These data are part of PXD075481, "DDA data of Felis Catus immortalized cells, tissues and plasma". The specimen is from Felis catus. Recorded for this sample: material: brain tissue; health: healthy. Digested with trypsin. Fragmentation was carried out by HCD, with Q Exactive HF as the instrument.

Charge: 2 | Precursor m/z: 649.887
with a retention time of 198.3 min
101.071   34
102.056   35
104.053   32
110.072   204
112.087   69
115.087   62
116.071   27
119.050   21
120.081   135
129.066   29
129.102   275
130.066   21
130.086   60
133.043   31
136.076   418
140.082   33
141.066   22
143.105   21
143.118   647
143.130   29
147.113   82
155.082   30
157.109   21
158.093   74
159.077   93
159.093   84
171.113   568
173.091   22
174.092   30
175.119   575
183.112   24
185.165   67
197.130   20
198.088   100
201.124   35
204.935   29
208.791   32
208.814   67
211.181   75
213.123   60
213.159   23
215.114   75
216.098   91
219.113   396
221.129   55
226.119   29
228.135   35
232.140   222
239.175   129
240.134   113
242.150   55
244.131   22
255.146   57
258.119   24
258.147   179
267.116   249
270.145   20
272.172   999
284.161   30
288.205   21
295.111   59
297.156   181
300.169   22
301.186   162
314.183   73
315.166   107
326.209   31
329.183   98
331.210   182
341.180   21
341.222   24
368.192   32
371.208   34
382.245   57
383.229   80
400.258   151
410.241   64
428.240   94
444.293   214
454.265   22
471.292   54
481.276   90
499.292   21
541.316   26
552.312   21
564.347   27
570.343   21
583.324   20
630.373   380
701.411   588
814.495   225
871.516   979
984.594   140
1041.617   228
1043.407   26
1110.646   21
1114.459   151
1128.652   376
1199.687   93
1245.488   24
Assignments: 175.119 -> y1, 232.140 -> y2, 331.210 -> y3, 444.293 -> y4, 630.373 -> y5, 701.411 -> y6, 814.495 -> y7, 871.516 -> y8, 984.594 -> y9, 1041.617 -> y10, 1128.652 -> y11, 1199.687 -> y12, 171.113 -> b2, 258.147 -> b3, 315.166 -> b4, 157.109 -> y1-H2O, 158.093 -> y1-NH3, 215.114 -> y2-NH3, 314.183 -> y3-NH3, 1110.646 -> y11-H2O, 240.134 -> b3-H2O, 297.156 -> b4-H2O, 410.241 -> b5-H2O, 143.118 -> a2, 141.066 -> int AS-H2O, 159.077 -> int AS, 185.165 -> int IV-CO, 198.088 -> int ASG-H2O, 213.159 -> int IV, 216.098 -> int ASG, 228.135 -> int GLG, 242.150 -> int GLA, 300.169 -> int WI, 329.183 -> int ASGL, 341.222 -> int GLGL, 371.208 -> int LAW, 112.087 -> R-NH3 immonium, 159.093 -> W immonium
Peptide: VASGLGLAWIVGR - secure
Modifications: none | Calculated monoisotopic mass: 1297.7507 Da | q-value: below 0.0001 | Protein: Microsomal glutathione S-transferase 3 (MGST3, A0ABI7W1S3) | Protein's organism: Felis catus | Measured neutral mass: 1297.759 Da | Residues the ladder does not order: none